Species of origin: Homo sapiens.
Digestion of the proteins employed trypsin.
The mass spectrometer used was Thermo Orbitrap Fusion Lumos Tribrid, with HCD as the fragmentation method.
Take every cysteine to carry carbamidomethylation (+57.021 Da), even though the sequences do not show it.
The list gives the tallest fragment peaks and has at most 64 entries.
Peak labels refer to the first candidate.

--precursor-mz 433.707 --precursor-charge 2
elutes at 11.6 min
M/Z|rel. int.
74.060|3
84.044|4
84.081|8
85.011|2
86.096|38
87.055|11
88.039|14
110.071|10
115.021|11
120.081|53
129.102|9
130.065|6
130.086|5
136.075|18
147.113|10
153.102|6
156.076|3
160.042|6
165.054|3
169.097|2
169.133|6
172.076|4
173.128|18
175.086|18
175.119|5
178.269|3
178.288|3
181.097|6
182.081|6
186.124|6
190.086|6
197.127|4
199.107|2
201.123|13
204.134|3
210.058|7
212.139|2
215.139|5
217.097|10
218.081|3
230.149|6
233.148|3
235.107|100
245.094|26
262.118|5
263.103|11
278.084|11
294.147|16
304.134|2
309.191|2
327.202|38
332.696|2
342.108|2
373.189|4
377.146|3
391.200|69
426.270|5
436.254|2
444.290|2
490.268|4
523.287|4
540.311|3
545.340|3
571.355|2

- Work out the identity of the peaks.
  y1+ 147.113
y2+ 294.147
y3+ 391.200
y4+ 490.268
b2+ 263.103
b3+ 377.146
y1-H2O+ 129.102
y1-NH3+ 130.086
y2-CH4SO+ 230.149
y3-CH4SO+ 327.202
y3-H2O+ 373.189
y4-CH4SO+ 426.270
y5-CH4SO+ 540.311
b2-H2O+ 245.094
a1+ 88.039
a2+ 235.107
int(VP-CO) 169.133
int(VP) 197.127
int(FN) 262.118
imm. K-NH3 84.081
imm. N 87.055
imm. F 120.081

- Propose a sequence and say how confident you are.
  DFNVPM[+15.9949]K
Reliability: 95%

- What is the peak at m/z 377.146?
  Peak m/z 377.146 -> b3+: the first 3 residues (DFN), charge 1+.

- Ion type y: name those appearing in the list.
  y1, y2, y3 and y4.

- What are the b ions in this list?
  b2 and b3.

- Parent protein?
  Phosphoglycerate kinase 1 (PGK1, P00558), residues 24 to 30 (not unique: other genes encoding it, 1).